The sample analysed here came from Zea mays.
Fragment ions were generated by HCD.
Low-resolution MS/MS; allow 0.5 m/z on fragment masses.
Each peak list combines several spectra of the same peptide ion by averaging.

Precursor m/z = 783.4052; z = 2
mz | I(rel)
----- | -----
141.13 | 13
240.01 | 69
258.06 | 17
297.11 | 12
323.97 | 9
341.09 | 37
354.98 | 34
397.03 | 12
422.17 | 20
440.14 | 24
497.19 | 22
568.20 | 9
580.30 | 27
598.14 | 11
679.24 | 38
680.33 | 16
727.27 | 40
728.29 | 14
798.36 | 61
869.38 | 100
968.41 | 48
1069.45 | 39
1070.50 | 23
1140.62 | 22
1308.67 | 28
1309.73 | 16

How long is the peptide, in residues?
16 residues long.

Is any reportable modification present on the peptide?
Yes. Modification(s): acetylation on the N-terminus.

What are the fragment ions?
{"y7": 727.27, "y8 +A": 798.36, "y9 +A": 869.38, "y10 +V": 968.41, "y11 +T": 1069.45, "y12 +A": 1140.62, "y14 +PA": 1308.67, "b2 +(ac)-SQ": 258.06, "b3 +P": 354.98, "b5 +AA": 497.19, "b6 +T": 598.14, "y4-NH3": 440.14, "y5-NH3": 568.20, "b2-H2O": 240.01, "b6-H2O": 580.30, "b7-H2O": 679.24, "y7 isotope": 728.29, "y11 isotope": 1070.50, "y14 isotope": 1309.73}

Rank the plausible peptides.
(ac)-SQPAATVAAAAQPQGR
How sure: 99%
Other contenders: none